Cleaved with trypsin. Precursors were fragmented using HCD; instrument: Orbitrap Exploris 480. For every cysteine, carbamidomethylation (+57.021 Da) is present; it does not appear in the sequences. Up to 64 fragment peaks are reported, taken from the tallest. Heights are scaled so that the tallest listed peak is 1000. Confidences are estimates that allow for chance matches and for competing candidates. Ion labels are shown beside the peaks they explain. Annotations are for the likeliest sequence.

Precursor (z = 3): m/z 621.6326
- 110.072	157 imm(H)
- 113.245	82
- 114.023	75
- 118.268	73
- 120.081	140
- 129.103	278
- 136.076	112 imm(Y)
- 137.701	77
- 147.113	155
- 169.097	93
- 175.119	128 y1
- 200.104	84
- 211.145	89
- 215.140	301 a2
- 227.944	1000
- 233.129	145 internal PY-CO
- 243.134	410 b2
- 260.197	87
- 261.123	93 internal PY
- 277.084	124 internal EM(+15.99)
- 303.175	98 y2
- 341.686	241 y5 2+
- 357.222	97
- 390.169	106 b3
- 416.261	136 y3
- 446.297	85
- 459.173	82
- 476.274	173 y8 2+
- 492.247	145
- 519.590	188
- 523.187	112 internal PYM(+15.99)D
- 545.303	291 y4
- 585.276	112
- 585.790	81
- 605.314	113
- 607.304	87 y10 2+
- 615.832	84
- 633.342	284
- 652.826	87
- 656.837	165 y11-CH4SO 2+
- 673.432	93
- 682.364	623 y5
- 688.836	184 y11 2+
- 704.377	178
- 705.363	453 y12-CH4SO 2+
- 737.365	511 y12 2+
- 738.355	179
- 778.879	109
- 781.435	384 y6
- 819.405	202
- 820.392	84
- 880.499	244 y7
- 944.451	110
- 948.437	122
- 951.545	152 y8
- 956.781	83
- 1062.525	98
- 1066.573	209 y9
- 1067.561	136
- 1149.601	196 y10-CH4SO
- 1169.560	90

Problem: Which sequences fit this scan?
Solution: LEM(+15.99)PYM(+15.99)DAVVHEIQR
Conf.: 99%
Likely interfering peptide: RVTFEADENENITVVK, 3+, precursor 621.99. Ions: y1 147.113, b3 357.222, y4 446.297, b6 704.377, b7 819.405, b8 948.437